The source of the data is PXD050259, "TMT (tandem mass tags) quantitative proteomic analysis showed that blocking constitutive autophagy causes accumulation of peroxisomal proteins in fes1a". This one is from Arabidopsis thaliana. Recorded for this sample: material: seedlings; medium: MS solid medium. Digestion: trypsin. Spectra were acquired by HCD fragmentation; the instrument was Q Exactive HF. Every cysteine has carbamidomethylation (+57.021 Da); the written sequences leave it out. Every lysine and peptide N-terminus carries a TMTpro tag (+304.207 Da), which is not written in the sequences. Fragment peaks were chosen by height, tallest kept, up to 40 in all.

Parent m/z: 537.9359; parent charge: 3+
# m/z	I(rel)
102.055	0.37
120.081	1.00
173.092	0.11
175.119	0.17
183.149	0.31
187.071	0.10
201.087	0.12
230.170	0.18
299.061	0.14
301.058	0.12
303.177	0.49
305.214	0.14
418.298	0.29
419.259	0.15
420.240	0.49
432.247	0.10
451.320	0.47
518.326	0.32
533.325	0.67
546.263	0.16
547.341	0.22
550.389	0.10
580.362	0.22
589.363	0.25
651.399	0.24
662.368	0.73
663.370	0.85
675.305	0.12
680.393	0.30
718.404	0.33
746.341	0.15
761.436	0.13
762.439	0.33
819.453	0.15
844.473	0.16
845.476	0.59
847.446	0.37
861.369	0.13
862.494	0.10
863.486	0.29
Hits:
* DLFADAEQDQR - near certain
PTMs: only the fixed ones
Intensity explained: 36%
Backbone bonds with an ion: 9 of 10
Observed mass: 1610.786 Da
Fragment matches: {"imm(E)": 102.055, "imm(F)": 120.081, "y1": 175.119, "y2": 303.177, "intact tag": 305.214, "b1": 420.240, "b2": 533.325, "y4": 546.263, "y5": 675.305, "b3": 680.393, "y6": 746.341, "y7": 861.369}